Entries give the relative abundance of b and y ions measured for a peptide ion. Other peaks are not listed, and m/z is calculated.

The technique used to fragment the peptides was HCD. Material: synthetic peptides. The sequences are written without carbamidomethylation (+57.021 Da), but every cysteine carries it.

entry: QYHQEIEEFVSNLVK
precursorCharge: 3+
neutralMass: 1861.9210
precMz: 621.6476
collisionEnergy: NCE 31
mass_to_charge: [147.1128, 246.1812, 400.1903, 403.7422, 429.1881, 464.7116, 529.2329, 560.3402, 659.4086, 686.2892, 806.4771, 928.4159, 935.5197, 1057.4585, 1064.5623]
I: [51.95, 9.34, 6.62, 6.95, 9.19, 7.95, 9.61, 100.00, 79.39, 41.58, 53.17, 11.22, 38.04, 25.83, 22.78]
ann: ["y1", "y2", "b6++", "y7++", "b3", "b7++", "b8++", "y5", "y6", "b5", "y7", "b7", "y8", "b8", "y9"]

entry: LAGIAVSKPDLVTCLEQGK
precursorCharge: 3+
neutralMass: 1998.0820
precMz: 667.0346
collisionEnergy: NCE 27
mass_to_charge: [147.1128, 185.1284, 204.1343, 242.1499, 332.1928, 355.2340, 367.6787, 418.2025, 426.2711, 461.2354, 574.3195, 630.3187, 694.3661, 734.3502, 737.8821, 787.4163, 822.9349, 834.4554, 835.3978, 879.4769, 907.9877, 934.4662, 943.5062, 1259.6300]
I: [18.31, 51.32, 14.16, 58.84, 12.07, 20.23, 6.28, 19.49, 6.59, 9.48, 13.81, 14.09, 10.85, 26.86, 22.96, 33.86, 100.00, 7.93, 53.76, 18.14, 69.82, 8.58, 27.34, 23.12]
ann: ["y1", "b2", "y2", "b3", "y3", "b4", "y6++", "y7++", "b5", "y4", "y5", "y11++", "y12++", "y6", "y13++", "y14++", "y15++", "b16++", "y7", "y16++", "y17++", "y8", "y18++", "y11"]

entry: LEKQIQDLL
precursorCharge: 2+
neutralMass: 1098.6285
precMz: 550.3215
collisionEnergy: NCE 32
mass_to_charge: [132.1019, 243.1339, 245.1860, 428.2322, 499.2875, 612.3715, 855.4570, 857.5091, 968.5411]
I: [59.52, 25.15, 25.68, 28.98, 31.64, 23.56, 100.00, 19.70, 12.79]
ann: ["y1", "b2", "y2", "b7++", "b4", "b5", "b7", "y7", "b8"]